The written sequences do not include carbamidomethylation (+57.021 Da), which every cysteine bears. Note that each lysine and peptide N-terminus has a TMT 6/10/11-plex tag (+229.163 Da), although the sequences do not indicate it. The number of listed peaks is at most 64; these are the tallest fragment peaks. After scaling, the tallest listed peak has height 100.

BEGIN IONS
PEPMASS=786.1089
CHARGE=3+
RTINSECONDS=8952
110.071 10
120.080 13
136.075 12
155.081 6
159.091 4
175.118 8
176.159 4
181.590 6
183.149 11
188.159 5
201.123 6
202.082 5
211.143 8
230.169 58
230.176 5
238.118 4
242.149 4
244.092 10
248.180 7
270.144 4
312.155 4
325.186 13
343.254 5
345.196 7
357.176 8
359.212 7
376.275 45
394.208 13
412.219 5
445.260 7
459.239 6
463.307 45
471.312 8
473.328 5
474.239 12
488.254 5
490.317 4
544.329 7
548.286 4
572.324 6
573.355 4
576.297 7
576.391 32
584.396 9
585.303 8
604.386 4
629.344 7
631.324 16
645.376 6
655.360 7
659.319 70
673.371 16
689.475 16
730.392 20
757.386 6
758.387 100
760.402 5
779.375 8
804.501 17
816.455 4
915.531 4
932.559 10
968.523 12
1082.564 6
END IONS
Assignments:
376.275,y1+ +K
463.307,y2+ +S
576.391,y3+ +I
689.475,y4+ +I
804.501,y5+ +D
932.559,y6+ +Q
359.212,b1+ +E
474.239,b2+ +D
659.319,b4+ +GQ
758.387,b5+ +V
968.523,b7+ +PL
1082.564,b8+ +N
915.531,y6-NH3+
631.324,a4+
730.392,a5+
183.149,int PL-CO
201.123,int IS
202.082,int NS
211.143,int PL
242.149,int LQ
244.092,int QD
325.186,int QVP
357.176,int LQD
412.219,int PLNS
230.169,tag ion
Best hit: EDGQVPLNSAALQDIISK (firm, 99%)
Precursor error: -0.1 ppm; Share of listed intensity explained: 68%; Backbone bonds with an ion: 12 of 17; Residues the ladder does not order: G3-Q4, P6-L7, S9-L12

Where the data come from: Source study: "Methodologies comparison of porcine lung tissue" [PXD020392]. The biological material was derived from Sus scrofa domesticus. Sample details: material: lung tissue; tmt mix: control and hydrogen sulfide inhalation lung samples; fraction: fraction 4. Digestion protease: trypsin. Acquired on Orbitrap Fusion Lumos with HCD.